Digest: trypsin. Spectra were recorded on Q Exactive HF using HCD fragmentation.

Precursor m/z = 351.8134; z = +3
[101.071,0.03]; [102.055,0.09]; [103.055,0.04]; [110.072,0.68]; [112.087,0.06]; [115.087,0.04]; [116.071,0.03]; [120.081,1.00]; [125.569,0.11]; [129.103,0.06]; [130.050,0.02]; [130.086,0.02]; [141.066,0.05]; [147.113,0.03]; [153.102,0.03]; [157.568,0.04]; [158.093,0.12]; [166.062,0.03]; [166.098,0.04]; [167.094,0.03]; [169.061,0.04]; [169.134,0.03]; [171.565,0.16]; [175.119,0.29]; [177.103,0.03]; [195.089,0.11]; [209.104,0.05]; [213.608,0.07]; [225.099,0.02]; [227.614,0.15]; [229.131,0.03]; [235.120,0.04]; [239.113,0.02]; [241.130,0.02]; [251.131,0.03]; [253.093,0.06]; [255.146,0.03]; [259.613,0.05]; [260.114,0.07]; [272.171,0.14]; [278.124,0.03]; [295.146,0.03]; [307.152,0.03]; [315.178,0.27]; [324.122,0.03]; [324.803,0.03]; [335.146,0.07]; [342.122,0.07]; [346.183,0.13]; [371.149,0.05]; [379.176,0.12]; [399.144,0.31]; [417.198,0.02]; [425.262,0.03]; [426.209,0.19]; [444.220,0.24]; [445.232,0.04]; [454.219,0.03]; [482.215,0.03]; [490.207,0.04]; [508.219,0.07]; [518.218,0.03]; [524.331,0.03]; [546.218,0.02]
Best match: HGM(+15.99)GFEGM(+15.99)R
Assignment confidence: 0.98
Mods: oxidation on M3 and oxidation on M8
Chemical formula: C42H64N14O14S2
Calculated monoisotopic mass: 1052.4168 Da
Precursor error: +1.5 ppm
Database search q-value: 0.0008
Precursor neutral mass: 1052.418 Da
Residues the ladder does not order: H1-G2, G7-M8
Assigned peaks:
[101.071,0.03] <?>; [102.055,0.09] <imm. E>; [103.055,0.04] <?>; [110.072,0.68] <imm. H>; [112.087,0.06] <imm. R-NH3>; [115.087,0.04] <?>; [116.071,0.03] <?>; [120.081,1.00] <imm. F>; [125.569,0.11] <?>; [129.103,0.06] <?>; [130.050,0.02] <?>; [130.086,0.02] <?>; [141.066,0.05] <?>; [147.113,0.03] <?>; [153.102,0.03] <?>; [157.568,0.04] <?>; [158.093,0.12] <y1-NH3>; [166.062,0.03] <?>; [166.098,0.04] <?>; [167.094,0.03] <a2>; [169.061,0.04] <?>; [169.134,0.03] <?>; [171.565,0.16] <b3++>; [175.119,0.29] <y1>; [177.103,0.03] <?>; [195.089,0.11] <b2>; [209.104,0.05] <?>; [213.608,0.07] <?>; [225.099,0.02] <?>; [227.614,0.15] <?>; [229.131,0.03] <?>; [235.120,0.04] <?>; [239.113,0.02] <?>; [241.130,0.02] <?>; [251.131,0.03] <?>; [253.093,0.06] <?>; [255.146,0.03] <?>; [259.613,0.05] <?>; [260.114,0.07] <?>; [272.171,0.14] <?>; [278.124,0.03] <b3-CH4SO>; [295.146,0.03] <?>; [307.152,0.03] <?>; [315.178,0.27] <y3-CH4SO>; [324.122,0.03] <?>; [324.803,0.03] <?>; [335.146,0.07] <b4-CH4SO>; [342.122,0.07] <b3>; [346.183,0.13] <?>; [371.149,0.05] <a4>; [379.176,0.12] <y3>; [399.144,0.31] <b4>; [417.198,0.02] <?>; [425.262,0.03] <?>; [426.209,0.19] <?>; [444.220,0.24] <y4-CH4SO>; [445.232,0.04] <?>; [454.219,0.03] <?>; [482.215,0.03] <b5-CH4SO>; [490.207,0.04] <y4-H2O>; [508.219,0.07] <y4>; [518.218,0.03] <a5>; [524.331,0.03] <?>; [546.218,0.02] <b5>